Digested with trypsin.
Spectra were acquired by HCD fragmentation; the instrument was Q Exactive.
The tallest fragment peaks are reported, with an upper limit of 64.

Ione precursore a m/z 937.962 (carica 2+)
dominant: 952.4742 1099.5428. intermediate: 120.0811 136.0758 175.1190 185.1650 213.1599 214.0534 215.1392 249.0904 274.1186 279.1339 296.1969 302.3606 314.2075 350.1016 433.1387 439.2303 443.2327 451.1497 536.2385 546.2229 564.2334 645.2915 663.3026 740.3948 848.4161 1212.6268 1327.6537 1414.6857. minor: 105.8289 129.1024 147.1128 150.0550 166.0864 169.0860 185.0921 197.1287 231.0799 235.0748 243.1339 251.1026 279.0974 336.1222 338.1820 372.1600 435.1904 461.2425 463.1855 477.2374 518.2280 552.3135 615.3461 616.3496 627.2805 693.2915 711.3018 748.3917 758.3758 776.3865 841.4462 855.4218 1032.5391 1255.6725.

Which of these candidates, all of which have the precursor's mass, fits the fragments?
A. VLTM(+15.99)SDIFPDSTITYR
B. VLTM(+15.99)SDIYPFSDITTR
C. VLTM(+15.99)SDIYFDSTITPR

The answer is A.

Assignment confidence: 99%
Peak annotations: 120.0811 = F immonium, 136.0758 = Y immonium, 175.1190 = y1, 185.1650 = a2, 197.1287 = internal-LT-H2O, 213.1599 = b2, 215.1392 = internal-LT, 231.0799 = internal-TM(+15.99)-H2O, 235.0748 = internal-M(+15.99)S, 249.0904 = internal-TM(+15.99), 296.1969 = b3-H2O, 314.2075 = b3, 336.1222 = internal-TM(+15.99)S, 338.1820 = y2, 350.1016 = internal-M(+15.99)SD, 439.2303 = y3, 443.2327 = b4-H2O, 451.1497 = internal-TM(+15.99)SD, 461.2425 = b4, 463.1855 = internal-M(+15.99)SDI, 552.3135 = y4, 645.2915 = b6-H2O, 663.3026 = b6, 740.3948 = y6, 748.3917 = a7, 758.3758 = b7-H2O, 776.3865 = b7, 855.4218 = y7, 952.4742 = y8, 1099.5428 = y9, 1212.6268 = y10, 1327.6537 = y11, 1414.6857 = y12